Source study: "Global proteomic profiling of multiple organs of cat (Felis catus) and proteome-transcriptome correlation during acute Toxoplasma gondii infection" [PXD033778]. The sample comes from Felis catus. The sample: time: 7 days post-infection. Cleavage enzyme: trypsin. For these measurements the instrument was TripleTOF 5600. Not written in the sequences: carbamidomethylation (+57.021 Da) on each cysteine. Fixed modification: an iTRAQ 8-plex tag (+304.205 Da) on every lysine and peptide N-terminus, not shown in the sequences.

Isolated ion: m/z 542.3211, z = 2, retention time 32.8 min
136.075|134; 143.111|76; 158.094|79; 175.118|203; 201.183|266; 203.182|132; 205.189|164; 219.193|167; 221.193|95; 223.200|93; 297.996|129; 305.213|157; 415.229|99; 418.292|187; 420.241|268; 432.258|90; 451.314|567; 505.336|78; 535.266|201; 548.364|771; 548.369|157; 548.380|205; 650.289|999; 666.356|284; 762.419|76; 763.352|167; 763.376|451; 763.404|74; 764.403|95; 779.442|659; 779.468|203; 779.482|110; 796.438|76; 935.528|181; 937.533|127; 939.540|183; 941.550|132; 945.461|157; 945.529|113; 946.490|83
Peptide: LSFSGLR
How sure: probable
Modified residues: only the fixed ones
Molecular formula: C42[13C]7H82N13[15N]O13
Monoisotopic mass: 1082.6391 Da
Neutral mass: 1082.628 Da
Residues whose order the peaks leave open: S4-G5
Identified fragments:
175.118,y1
432.258,y4
666.356,y6
418.292,b1
505.336,b2
796.438,b5
158.094,y1-NH3
415.229,y4-NH3
305.213,whole tag